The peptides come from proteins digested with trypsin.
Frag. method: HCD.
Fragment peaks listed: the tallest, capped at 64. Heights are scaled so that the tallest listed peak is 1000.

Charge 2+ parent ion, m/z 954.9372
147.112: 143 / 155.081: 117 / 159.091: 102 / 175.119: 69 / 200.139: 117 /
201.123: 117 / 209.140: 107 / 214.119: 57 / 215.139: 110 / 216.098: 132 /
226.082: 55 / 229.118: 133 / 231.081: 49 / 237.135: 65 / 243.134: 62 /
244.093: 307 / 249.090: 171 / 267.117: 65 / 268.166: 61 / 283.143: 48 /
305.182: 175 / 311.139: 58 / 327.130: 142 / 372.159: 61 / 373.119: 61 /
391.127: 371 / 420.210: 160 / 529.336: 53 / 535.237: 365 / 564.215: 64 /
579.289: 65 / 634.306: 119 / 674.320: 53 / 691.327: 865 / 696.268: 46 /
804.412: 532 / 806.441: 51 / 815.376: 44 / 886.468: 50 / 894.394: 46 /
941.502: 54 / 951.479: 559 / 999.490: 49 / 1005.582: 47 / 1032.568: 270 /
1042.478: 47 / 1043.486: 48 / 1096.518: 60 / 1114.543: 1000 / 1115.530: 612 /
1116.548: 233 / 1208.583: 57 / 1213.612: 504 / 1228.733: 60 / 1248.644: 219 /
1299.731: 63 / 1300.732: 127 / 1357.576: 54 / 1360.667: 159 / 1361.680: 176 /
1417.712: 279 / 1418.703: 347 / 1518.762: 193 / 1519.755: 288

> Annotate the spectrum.
1114.543 = y(10), 691.327 = y(7), 951.479 = y(9), 804.412 = y(8), 1213.612 = y(11), 391.127 = b(3), 535.237 = y(5), 1418.703 = y(13) isotope, 244.093 = b(2), 1519.755 = y(14) isotope, 1417.712 = y(13), 1518.762 = y(14), 305.182 = y(3), 249.090 = int M[Oxidation]T, 420.210 = y(4), 147.112 = y(1), 327.130 = b(3)-CH4SO, 216.098 = a(2), 634.306 = y(6), 201.123 = y(2)-NH3, 200.139 = y(2)-H2O, 373.119 = b(3)-H2O, 311.139 = int YF, 226.082 = b(2)-H2O, 231.081 = int M[Oxidation]T-H2O, 283.143 = int YF-CO, 696.268 = b(6)

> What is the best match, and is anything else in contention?
NEM[Oxidation]TGFVYFLGVDDSAK (very high, 99%)

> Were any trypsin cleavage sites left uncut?
No missed cleavages.

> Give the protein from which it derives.
Aminopeptidase (B9G79_06505, A0A1Z3N6X9, Bdellovibrio bacteriovorus), residues 34 to 50.